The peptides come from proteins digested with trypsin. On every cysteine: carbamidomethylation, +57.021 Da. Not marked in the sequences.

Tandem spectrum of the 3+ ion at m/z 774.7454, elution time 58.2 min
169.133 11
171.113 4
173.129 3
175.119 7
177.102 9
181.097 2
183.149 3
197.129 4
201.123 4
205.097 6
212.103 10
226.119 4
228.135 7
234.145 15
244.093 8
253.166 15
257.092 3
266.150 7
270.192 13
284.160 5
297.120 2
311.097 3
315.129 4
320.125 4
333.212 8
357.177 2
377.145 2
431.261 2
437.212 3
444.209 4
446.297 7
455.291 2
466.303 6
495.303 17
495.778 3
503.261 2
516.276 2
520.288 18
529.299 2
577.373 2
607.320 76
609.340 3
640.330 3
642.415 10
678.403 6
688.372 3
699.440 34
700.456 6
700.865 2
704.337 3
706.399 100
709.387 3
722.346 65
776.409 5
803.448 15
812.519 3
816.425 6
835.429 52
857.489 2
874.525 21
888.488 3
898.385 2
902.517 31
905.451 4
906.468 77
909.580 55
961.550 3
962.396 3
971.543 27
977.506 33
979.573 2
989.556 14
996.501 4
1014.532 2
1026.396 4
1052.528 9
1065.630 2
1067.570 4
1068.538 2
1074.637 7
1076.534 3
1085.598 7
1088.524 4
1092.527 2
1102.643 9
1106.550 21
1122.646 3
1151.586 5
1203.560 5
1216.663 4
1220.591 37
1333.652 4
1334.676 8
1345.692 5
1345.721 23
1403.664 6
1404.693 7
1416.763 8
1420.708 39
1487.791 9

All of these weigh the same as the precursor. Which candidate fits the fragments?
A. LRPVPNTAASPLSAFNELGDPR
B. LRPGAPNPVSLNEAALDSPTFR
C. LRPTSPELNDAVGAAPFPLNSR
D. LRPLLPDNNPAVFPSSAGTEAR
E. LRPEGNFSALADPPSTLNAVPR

B. b and y ions matched to peaks: 2 for A, 20 for B, 2 for C, 3 for D and 3 for E.

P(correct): 0.99
Peaks accounted for:
169.133 → int. PV-CO
173.129 → int. SL-CO
175.119 → y1
197.129 → int. PV
201.123 → int. SL
212.103 → int. PN
226.119 → int. PGA
228.135 → int. LN
244.093 → int. NE
253.166 → b2-NH3
266.150 → int. PVS-H2O
270.192 → b2
284.160 → int. PVS
297.120 → int. NEA-H2O
315.129 → int. NEA
357.177 → int. LNE
437.212 → int. PGAPN
444.209 → int. SLNE
495.303 → b5
503.261 → y4-NH3
520.288 → y4
607.320 → y5
640.330 → int. PVSLNE
678.403 → a7
704.337 → y6-H2O
706.399 → b7
722.346 → y6
803.448 → b8
835.429 → y7
874.525 → a9
902.517 → b9
905.451 → y17-H2O²⁺
906.468 → y8
971.543 → b10-H2O
977.506 → y9
989.556 → b10
1074.637 → a11
1085.598 → b11-NH3
1102.643 → b11
1106.550 → y10
1203.560 → y11-NH3
1220.591 → y11
1345.721 → b13
1416.763 → b14
1420.708 → y13
1487.791 → b15